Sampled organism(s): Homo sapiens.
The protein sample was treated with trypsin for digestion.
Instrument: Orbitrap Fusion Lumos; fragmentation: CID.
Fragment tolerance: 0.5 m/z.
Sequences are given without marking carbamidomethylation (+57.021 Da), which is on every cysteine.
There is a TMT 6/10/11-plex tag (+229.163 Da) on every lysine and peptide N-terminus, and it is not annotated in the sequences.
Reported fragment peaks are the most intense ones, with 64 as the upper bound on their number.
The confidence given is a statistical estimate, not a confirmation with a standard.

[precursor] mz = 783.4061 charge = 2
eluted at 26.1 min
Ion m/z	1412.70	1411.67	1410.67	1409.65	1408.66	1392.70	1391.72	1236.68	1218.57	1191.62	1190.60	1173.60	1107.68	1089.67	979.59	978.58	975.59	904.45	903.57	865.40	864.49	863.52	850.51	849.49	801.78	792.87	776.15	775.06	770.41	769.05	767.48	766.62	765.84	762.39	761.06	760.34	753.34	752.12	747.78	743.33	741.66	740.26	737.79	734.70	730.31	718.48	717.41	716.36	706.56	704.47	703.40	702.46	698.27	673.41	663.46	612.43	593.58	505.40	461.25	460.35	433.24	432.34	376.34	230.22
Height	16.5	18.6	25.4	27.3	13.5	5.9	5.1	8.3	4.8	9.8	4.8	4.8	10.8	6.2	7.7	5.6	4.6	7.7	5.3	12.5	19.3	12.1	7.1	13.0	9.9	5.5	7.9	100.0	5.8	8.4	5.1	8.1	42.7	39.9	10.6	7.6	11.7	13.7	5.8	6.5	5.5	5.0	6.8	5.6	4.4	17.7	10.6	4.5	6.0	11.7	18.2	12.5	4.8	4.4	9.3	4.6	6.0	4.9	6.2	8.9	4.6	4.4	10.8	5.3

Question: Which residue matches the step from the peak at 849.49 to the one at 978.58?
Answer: Measured gap 129.09 versus residue mass 129.04: a match to glutamate (E).

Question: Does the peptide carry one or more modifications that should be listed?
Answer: Negative.

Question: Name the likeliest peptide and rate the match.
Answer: TEQEGEASEK
P(correct): 0.99
Could also be: none close

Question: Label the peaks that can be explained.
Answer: y1 = 376.34 | a2 = 432.34 | b2 = 460.35 | y2 = 505.40 | y4 = 663.46 | b4 = 717.41 | y6 = 849.49 | y6 M+1 = 850.51 | b6 = 903.57 | y7 = 978.58 | y8-NH3 = 1089.67 | b9-NH3 = 1173.60 | b9 = 1190.60 | y9-NH3 = 1218.57

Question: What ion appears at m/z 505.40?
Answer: m/z 505.40 corresponds to y2, i.e. the last 2 residues (EK), charge 1+.

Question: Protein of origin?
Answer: Zinc finger protein 62 homolog (ZFP62, Q8NB50), residues 83 to 92.